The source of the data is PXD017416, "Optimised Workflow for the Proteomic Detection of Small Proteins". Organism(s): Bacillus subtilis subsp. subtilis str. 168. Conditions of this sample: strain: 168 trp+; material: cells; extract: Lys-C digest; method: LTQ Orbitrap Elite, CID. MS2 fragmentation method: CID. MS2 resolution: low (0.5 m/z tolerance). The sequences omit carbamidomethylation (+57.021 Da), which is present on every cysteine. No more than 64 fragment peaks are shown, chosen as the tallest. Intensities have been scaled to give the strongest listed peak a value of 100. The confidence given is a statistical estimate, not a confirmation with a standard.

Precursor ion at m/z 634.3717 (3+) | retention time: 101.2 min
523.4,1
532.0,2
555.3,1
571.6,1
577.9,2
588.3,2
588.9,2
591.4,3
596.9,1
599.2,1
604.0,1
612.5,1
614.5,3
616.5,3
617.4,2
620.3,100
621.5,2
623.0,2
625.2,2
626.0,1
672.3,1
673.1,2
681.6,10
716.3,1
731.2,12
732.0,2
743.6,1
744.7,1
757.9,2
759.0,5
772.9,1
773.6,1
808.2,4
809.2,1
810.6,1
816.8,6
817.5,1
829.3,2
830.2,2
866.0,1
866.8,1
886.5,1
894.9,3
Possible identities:
1) LGVK[Carbamyl]VWIYRGEVLPTK [65%]
2) [Carbamyl]-LGVKVWIYRGEVLPTK [20%]
Annotated peaks, taking the likeliest candidate: y9++ = 532.0 | y11++ = 681.6 | y12++ = 731.2 | y13++ = 816.8